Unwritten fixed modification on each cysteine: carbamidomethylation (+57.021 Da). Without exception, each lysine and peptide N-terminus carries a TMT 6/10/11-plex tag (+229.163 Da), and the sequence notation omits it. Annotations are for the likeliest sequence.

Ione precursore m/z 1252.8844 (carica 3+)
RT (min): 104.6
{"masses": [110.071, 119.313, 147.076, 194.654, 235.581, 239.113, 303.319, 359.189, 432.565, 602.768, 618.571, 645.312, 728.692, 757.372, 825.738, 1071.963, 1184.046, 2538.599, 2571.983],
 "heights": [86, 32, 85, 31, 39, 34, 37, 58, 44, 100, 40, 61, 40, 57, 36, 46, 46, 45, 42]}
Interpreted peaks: 602.768 b9^2 | 110.071 Imm-H | 147.076 y1 | 359.189 b4^2 | 757.372 b5-NH3 | 1184.046 b19-H2O^2 | 239.113 int TH
Suggested sequence: TRDDGDEEGLLTHSEEELEHSQDTDADDGALQ
ID confidence: 60%
Observed mass: 3755.631 Da

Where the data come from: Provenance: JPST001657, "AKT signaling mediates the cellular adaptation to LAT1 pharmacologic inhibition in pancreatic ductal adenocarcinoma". Origin (species): Homo sapiens. The study asks how pancreatic cancer cells adapt to pharmacologic inhibition of the amino acid transporter LAT1. MIA PaCa-2 cells were treated with the LAT1 inhibitor JPH203, and a second experiment combined it with the AKT inhibitor MK-2206. Each experiment is one TMT-multiplexed set: the phosphoproteomics set was enriched by IMAC and run as several fractions, and the combination set was run as two runs. Experimental condition: strain: MIA PaCa-2; material: cells. Protease for the digest: trypsin. The instrument in this experiment was Q Exactive.